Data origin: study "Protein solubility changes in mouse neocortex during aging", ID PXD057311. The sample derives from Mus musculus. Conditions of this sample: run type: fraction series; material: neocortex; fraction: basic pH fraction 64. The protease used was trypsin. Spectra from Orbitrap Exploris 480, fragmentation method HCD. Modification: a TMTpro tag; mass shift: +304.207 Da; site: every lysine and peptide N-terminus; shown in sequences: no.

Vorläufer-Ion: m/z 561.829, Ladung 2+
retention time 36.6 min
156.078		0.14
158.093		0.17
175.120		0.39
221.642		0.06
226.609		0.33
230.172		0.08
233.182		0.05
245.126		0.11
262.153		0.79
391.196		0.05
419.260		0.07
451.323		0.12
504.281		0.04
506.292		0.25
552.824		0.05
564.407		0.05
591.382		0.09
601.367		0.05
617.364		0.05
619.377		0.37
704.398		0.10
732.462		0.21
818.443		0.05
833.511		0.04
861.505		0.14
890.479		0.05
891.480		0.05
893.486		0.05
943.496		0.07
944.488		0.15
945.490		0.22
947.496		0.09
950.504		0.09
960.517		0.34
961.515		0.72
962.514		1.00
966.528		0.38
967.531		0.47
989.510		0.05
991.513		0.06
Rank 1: NSLLESR 99%
Formula: C41[13C]7H84N12[15N]2O16
Calculated monoisotopic mass: 1121.6365 Da
Matched intensity: 39%
Bonds covered: 6 of 6
Organism: Mus musculus
Residues the ladder does not order: none
Assigned peaks:
175.120: y_1+
262.153: y_2+
391.196: y_3+
504.281: y_4+
617.364: y_5+
704.398: y_6+
419.260: b_1+
506.292: b_2+
619.377: b_3+
732.462: b_4+
861.505: b_5+
158.093: y_1-NH3+
245.126: y_2-NH3+
601.367: b_3-H2O+
591.382: a_3+
833.511: a_5+
552.824: parent-H2O++